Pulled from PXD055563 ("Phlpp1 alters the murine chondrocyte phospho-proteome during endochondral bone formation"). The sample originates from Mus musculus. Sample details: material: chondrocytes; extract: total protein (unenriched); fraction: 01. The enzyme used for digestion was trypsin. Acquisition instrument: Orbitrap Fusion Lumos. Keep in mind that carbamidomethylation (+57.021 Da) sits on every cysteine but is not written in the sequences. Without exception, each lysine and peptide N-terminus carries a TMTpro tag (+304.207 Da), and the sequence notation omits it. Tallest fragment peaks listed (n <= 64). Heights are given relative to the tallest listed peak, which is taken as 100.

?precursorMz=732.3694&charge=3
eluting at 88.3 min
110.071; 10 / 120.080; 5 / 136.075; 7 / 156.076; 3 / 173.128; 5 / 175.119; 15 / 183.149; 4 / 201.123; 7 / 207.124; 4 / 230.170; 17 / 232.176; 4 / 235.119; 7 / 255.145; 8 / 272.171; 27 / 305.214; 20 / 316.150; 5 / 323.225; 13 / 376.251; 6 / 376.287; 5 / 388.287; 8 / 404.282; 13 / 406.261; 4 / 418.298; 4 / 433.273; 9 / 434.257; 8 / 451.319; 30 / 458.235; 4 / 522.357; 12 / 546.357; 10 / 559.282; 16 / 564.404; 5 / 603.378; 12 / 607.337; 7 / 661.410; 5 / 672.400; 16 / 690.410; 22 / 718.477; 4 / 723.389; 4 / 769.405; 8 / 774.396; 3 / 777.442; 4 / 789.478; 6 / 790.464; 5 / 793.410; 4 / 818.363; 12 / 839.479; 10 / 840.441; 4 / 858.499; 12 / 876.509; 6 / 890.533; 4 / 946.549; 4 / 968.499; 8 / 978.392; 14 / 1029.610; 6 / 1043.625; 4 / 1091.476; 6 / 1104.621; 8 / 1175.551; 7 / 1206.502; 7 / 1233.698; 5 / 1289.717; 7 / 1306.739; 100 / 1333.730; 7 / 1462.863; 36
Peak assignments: 175.119 [y1 +R], 272.171 [y2 +P], 458.235 [y4 +GE], 559.282 [y5 +T], 818.363 [y8 +SGD], 978.392 [y9 +C], 1091.476 [y10 +L], 1206.502 [y11 +D], 376.251 [b1 +A], 433.273 [b2 +G], 546.357 [b3 +L], 603.378 [b4 +G], 690.410 [b5 +S], 789.478 [b6 +V], 876.509 [b7 +S], 1104.621 [b9 +LD], 255.145 [y2-NH3], 672.400 [b5-H2O], 858.499 [b7-H2O], 316.150 [internal-SLD], 305.214 [intact tag]
Ranked matches:
#1 AGLGSVSLDLCSGDTGEPR, probability 99%
Modified residues: only the fixed ones
Formula: C84[13C]7H152N24[15N]2O34S
Precursor error: +0.1 ppm
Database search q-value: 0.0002
From protein: eEF1A lysine and N-terminal methyltransferase (Mettl13, Q91YR5)
Residues: 263-281
Observed mass: 2194.086 Da
Residues whose order the peaks leave open: S12-D14, G16-E17